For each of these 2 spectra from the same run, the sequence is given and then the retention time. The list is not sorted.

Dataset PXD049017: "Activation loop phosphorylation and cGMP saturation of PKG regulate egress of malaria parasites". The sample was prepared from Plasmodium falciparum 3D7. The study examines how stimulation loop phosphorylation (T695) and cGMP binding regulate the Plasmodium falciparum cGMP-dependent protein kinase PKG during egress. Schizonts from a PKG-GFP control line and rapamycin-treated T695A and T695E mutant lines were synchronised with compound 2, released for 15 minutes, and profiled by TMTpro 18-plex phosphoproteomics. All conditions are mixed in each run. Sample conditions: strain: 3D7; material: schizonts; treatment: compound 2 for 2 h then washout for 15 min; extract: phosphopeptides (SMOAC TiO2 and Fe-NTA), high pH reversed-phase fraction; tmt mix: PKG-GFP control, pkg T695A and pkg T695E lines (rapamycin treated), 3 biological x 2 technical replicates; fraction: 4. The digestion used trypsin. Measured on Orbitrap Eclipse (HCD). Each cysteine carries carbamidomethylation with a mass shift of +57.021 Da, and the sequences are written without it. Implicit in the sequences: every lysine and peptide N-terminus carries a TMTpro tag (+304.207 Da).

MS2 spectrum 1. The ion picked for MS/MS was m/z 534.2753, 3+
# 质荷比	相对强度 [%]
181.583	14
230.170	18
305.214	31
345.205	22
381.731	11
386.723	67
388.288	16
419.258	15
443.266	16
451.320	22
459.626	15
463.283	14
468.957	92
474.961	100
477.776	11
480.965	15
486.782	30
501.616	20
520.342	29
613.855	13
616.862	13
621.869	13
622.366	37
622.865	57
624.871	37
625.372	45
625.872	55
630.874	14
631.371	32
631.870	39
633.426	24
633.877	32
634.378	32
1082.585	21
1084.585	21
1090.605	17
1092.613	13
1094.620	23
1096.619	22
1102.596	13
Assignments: whole tag (305.214); b3^2 (345.205); b4-H3PO4^2 (386.723); b1 (419.258); b5-H3PO4^2 (443.266); y1 (451.320); precursor-H3PO4^3 (501.616); y2-H3PO4 (520.342); y3-H3PO4 (633.426); y6-H3PO4 (1084.585)
Best hit: NNRT[+79.9663]IS[+79.9663]K
Assignment confidence: firm
Eluted at 33.7 min

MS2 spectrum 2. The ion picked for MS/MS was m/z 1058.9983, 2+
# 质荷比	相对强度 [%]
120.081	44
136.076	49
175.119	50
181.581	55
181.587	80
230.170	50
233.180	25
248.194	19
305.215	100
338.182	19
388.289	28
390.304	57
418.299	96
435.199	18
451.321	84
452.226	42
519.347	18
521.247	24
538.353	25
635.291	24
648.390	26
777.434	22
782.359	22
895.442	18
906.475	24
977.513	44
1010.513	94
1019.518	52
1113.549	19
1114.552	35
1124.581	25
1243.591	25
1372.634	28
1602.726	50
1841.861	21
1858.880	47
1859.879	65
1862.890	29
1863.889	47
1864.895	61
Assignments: immonium F (120.081); immonium Y (136.076); y1 (175.119); whole tag (305.215); y2 (338.182); a1 (390.304); b1 (418.299); y3-NH3 (435.199); y3 (452.226); b2 (519.347); y4-H3PO4 (521.247); y5-H3PO4 (635.291); b3 (648.390); b4 (777.434); y6-H3PO4 (782.359); y7-H3PO4 (895.442); b5 (906.475); b6 (977.513); y9-H3PO4 (1113.549); b7 (1124.581)
Best hit: LTEEEAFLFNS[+79.9663]NYR
Assignment confidence: firm
Eluted at 125.9 min